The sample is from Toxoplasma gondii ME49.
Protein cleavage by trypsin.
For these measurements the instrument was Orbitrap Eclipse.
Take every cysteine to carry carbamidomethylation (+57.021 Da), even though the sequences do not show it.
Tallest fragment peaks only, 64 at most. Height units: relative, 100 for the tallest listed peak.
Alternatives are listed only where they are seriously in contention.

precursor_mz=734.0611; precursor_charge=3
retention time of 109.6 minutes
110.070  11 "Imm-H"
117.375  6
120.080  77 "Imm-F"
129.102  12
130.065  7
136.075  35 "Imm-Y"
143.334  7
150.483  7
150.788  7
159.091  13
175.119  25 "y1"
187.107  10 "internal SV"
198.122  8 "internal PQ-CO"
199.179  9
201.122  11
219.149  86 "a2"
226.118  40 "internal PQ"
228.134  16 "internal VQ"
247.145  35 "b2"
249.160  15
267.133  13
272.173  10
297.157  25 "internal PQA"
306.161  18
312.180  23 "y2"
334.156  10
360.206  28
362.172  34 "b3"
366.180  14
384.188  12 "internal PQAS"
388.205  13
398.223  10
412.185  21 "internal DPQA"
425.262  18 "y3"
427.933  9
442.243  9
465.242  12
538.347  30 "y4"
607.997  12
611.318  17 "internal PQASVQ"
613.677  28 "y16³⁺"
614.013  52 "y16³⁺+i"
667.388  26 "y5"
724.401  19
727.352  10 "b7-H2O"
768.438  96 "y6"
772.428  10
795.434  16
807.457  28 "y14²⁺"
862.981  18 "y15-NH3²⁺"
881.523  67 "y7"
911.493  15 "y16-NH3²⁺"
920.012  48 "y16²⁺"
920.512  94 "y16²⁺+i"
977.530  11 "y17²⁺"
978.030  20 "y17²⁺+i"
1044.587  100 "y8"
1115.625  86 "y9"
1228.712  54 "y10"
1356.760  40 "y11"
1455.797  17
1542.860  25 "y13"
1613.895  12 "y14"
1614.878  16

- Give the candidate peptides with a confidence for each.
  * VFDPQASVQLAYITELLHR 0.99